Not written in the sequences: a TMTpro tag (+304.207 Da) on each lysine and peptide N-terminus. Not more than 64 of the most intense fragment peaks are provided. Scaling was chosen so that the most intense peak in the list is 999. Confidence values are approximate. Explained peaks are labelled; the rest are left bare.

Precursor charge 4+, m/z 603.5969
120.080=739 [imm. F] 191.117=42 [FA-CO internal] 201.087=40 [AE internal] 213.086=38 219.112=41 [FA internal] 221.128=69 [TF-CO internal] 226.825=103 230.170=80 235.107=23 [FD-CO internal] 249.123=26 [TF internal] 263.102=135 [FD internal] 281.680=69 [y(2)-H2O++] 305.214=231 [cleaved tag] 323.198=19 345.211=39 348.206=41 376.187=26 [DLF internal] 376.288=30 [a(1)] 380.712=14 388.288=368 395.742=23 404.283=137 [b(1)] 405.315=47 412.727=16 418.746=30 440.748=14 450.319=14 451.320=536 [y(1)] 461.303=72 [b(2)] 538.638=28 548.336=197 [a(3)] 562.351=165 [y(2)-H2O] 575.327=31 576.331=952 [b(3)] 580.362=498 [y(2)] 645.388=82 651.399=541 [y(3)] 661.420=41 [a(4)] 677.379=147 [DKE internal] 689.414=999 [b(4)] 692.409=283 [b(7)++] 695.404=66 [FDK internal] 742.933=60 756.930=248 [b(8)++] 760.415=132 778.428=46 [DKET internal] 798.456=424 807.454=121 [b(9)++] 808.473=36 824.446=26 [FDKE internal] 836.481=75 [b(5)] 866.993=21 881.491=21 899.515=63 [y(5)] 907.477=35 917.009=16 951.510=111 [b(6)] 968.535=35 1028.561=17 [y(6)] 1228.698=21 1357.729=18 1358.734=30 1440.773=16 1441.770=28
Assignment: VGDLFDKETFAEK
Match confidence: 99%
Not ruled out: none in contention
Elemental formula: C92[13C]21H178N18[15N]6O32; Theoretical neutral mass: 2410.3566 Da; Precursor error: +0.8 ppm; Measured neutral mass: 2410.358 Da; Residues the ladder does not order: none

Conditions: Protease: trypsin. Measured on Orbitrap Fusion Lumos.